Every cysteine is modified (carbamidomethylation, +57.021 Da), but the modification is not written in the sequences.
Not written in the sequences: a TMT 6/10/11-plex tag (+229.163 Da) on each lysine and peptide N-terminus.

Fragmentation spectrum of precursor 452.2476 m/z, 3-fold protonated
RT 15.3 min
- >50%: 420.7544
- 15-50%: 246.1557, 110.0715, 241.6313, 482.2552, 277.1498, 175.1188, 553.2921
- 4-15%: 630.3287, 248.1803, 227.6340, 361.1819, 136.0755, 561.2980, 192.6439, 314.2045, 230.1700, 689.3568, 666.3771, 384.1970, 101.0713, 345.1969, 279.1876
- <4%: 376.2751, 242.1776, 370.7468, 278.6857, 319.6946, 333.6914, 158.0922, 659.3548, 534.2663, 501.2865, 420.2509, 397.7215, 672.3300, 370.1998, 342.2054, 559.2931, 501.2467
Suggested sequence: DHALQSLN(+0.98)AR
Probability: 99%
Formula: C54[13C]4H96N17[15N]O19 | Mass error: +0.4 ppm | Intensity explained: 50% | Bond coverage: 8 of 9 | Observed mass: 1353.721 Da | Order not fixed by the main ion series: S6-L7
Fragment assignments: {"immonium Q": 101.0713, "immonium H": 110.0715, "y1-NH3": 158.0922, "y1": 175.1188, "tag ion": 230.1700, "b2 2+": 241.6313, "y2": 246.1557, "b3 2+": 277.1498, "b4 2+": 333.6914, "b1": 345.1969, "y3": 361.1819, "b5 2+": 397.7215, "b2": 482.2552, "b3": 553.2921, "y5": 561.2980, "b4": 666.3771, "y6-NH3": 672.3300, "y6": 689.3568}

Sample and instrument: In terms of species, the sample is from Oceanidesulfovibrio marinus. Experimental condition: run type: fraction series; strain: CS1; material: cells. Proteolytic enzyme: trypsin. Acquired on Q Exactive Plus with HCD.